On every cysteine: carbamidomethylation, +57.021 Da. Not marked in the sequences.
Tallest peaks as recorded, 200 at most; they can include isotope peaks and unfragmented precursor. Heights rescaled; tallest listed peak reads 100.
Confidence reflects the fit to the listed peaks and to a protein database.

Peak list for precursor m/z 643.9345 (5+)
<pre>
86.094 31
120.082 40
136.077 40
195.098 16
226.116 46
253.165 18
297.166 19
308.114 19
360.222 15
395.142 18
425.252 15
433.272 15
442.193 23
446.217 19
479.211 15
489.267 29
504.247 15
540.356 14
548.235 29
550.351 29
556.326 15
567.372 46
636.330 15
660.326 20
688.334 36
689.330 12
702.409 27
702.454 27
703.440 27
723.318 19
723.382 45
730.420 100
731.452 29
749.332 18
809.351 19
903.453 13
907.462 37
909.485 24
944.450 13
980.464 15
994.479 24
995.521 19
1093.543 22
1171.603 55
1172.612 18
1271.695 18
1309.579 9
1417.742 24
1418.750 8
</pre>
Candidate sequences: {"LRPLSYPQTDVFLVCFSVVSPSSFENVK": "fairly high, 90%"}
Matched intensity: 44%
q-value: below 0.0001
Precursor neutral mass: 3214.636 Da
Matched peaks: y3 = 360.22, y4 = 489.27, y5 = 636.33, y9 = 994.48, y10 = 1093.54, b6 = 730.42, b10 = 1171.60, b12 = 1417.74, b2-NH3 = 253.17, int(PQ) = 226.12, int(PQTD) = 442.19, int(PSSFE) = 548.24, immonium L/I = 86.09, immonium F = 120.08, immonium Y = 136.08, b10 13C = 1172.61, b12 13C = 1418.75

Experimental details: Sample species: Homo sapiens. The sample: material: induced pluripotent stem cells; strain: 32R1-P32. Digestion of the proteins employed trypsin. The mass spectrometer was TripleTOF 5600.